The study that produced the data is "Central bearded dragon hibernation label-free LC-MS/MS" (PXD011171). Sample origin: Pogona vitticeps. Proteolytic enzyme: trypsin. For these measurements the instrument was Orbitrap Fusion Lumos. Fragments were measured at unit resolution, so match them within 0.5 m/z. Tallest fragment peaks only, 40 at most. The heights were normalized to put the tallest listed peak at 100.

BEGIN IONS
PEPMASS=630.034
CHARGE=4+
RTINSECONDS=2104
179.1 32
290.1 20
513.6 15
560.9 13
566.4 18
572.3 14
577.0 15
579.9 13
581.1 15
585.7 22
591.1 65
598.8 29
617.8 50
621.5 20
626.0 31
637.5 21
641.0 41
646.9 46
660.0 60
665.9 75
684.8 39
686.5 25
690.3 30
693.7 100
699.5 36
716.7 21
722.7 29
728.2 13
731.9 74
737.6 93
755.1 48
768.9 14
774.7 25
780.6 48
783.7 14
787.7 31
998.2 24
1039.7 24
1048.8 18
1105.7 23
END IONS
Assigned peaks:
- b23^3+, 737.6
- b21^3+, 665.9
- b13^2+, 755.1
- b24^3+, 780.6
- b20^3+, 646.9
- b22^3+, 699.5
- y1, 179.1
- b18^3+, 598.8
- b12^2+, 686.5
- b22-H2O^2+, 1039.7
- b21^2+, 998.2
- b23^2+, 1105.7
- y2-H2O, 290.1
- b22^2+, 1048.8
- b14^2+, 783.7
- b16^3+, 560.9
Candidate sequences:
  TDRRNEQTGLLSHGGGGGGSGTNEC[Carbamidomethyl]: very likely
Chemical formula: C96H157N37O41S; Matched intensity: 42%; Bond coverage: 10 of 24; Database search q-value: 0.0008; Observed mass: 2516.107 Da